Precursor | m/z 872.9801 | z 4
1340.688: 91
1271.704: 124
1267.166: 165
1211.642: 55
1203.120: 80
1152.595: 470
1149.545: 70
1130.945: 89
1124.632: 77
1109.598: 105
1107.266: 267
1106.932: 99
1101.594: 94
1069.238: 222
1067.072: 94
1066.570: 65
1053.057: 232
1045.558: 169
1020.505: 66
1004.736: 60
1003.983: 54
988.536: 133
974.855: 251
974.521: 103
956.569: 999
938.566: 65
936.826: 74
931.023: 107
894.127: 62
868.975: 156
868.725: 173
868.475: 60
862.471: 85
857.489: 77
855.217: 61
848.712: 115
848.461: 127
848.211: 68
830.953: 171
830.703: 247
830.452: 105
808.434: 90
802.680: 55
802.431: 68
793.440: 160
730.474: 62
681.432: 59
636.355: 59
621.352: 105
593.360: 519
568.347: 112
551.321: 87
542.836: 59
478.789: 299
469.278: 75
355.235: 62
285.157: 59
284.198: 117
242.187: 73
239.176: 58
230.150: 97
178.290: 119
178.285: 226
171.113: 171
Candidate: VAIANVLKEEGFIEDFKVEGDTKPELE[Methyl]LTLK [fair]
Peak identities: 956.569 (y8) | 593.360 (y10²⁺) | 1152.595 (b21²⁺) | 478.789 (y8²⁺) | 1107.266 (y29³⁺ M+1) | 974.855 (y25³⁺ M+1) | 830.703 (y29⁴⁺ M+1) | 1053.057 (y18²⁺) | 1069.238 (y28³⁺) | 868.725 (p-NH3⁴⁺) | 830.953 (y29⁴⁺ M+2) | 171.113 (b2) | 1045.558 (y27³⁺) | 1267.166 (b23²⁺) | 793.440 (y14²⁺) | 868.975 (p-NH3⁴⁺ M+1) | 988.536 (y17²⁺) | 848.461 (y30⁴⁺ M+1) | 1271.704 (b12) | 284.198 (b3) | 848.712 (y30⁴⁺ M+2) | 568.347 (b6) | 931.023 (y16²⁺) | 1109.598 (y19²⁺) | 830.452 (y29⁴⁺) | 974.521 (y25³⁺) | 1106.932 (y29³⁺) | 230.150 (int TK) | 1067.072 (b19²⁺ M+1) | 1340.688 (y23²⁺) | 551.321 (b6-NH3) | 1203.120 (b22²⁺) | 1124.632 (b11) | 857.489 (y15²⁺) | 469.278 (b5) | 936.826 (y24³⁺) | 242.187 (y2-H2O) | 848.211 (y30⁴⁺) | 1066.570 (b19²⁺) | 938.566 (b9) | 730.474 (y6) | 355.235 (b4) | 894.127 (y23³⁺) | 868.475 (p-H2O⁴⁺) | 285.157 (int ANV) | 681.432 (b7) | 542.836 (y9²⁺) | 636.355 (b12²⁺) | 1211.642 (y21²⁺)

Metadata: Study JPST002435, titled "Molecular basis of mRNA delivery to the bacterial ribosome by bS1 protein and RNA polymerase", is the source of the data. Sample species: Escherichia coli. Recorded for this sample: fraction: peptide SEC fraction 5. The protease here was trypsin. Peptides were fragmented with HCD and the spectra were recorded on Orbitrap Fusion Lumos.